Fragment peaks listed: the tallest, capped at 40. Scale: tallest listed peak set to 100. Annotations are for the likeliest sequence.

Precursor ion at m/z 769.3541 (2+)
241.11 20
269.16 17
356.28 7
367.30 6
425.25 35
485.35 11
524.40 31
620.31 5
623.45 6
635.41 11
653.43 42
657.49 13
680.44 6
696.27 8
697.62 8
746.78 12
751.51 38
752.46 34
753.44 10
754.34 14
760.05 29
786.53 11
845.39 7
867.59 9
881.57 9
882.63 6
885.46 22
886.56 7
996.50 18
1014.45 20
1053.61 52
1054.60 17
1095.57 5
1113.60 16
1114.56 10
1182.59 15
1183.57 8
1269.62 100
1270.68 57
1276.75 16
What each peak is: 425.25 is y3+; 524.40 is y4+; 653.43 is y5+; 752.46 is y6+; 881.57 is y7+; 996.50 is y8+; 1053.61 is y9+; 1182.59 is y10+; 1269.62 is y11+; 269.16 is b2+; 356.28 is b3+; 485.35 is b4+; 657.49 is b6+; 786.53 is b7+; 885.46 is b8+; 1014.45 is b9+; 1113.60 is b10+; 1276.75 is b11+; 867.59 is b8-H2O+; 1095.57 is b10-H2O+; 241.11 is a2+; 635.41 is y5-H2O+ or y11++; 753.44 is y6+ isotope; 882.63 is y7+ isotope; 886.56 is b8+ isotope; 1054.60 is y9+ isotope; 1114.56 is b10+ isotope; 1183.57 is y10+ isotope; 1270.68 is y11+ isotope
Likeliest peptide: (+26.02)-EISEGDEVEVYSR
Assignment confidence: very likely, 85%
Modifications: an acetaldehyde adduct on the N-terminus
Error: -0.5 ppm
Share of listed intensity explained: 82%
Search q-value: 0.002
Taxon: Homo sapiens
Measured neutral mass: 1536.694 Da
Order not fixed by the main ion series: E1-I2, S12-R13

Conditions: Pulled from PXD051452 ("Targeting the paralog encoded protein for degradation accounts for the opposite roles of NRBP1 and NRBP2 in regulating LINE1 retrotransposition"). Material from Homo sapiens was analysed. Proteolytic enzyme: trypsin. Fragments were measured at unit resolution, so match them within 0.5 m/z.